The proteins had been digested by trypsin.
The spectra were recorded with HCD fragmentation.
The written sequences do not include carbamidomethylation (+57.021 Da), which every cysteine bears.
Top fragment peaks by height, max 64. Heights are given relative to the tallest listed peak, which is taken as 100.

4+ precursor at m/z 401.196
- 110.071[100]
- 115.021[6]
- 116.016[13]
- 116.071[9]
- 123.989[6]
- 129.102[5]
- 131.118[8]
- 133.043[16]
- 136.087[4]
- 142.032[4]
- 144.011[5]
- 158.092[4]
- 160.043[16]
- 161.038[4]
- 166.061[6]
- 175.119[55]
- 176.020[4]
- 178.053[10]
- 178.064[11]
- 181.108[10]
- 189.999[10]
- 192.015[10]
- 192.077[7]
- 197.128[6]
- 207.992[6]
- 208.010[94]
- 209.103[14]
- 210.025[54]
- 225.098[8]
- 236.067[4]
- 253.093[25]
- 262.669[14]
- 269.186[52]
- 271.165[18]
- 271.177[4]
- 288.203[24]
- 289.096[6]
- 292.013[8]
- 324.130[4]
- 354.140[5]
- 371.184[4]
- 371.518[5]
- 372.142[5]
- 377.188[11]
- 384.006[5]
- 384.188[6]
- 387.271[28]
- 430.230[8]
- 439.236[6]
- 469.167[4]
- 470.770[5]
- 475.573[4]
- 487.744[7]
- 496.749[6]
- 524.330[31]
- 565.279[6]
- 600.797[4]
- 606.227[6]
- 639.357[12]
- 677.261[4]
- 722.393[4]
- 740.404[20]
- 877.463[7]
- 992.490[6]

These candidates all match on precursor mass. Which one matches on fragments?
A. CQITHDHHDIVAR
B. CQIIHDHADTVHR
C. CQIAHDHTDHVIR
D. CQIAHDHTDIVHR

C, peptide CQIAHDHTDHVIR. Series b and y, matched ions: 3 for A, 3 for B, 15 for C and 13 for D.

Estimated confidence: 99%
Fragment matches:
110.071 → imm(H)
175.119 → y1
524.330 → y4
387.271 → y3
253.093 → internal HD
288.203 → y2
740.404 → y6
133.043 → a1
209.103 → internal AH
262.669 → y4++
639.357 → y5
377.188 → y9+++
181.108 → internal AH-CO
430.230 → y7-H2O++
225.098 → internal HD-CO
487.744 → y8-H2O++
877.463 → y7
439.236 → y7++
496.749 → y8++
289.096 → b2
565.279 → y9++
992.490 → y8
354.140 → internal DHT
271.177 → y2-NH3
600.797 → y10++
469.167 → internal DHTD
324.130 → internal AHD
722.393 → y6-H2O
158.092 → y1-NH3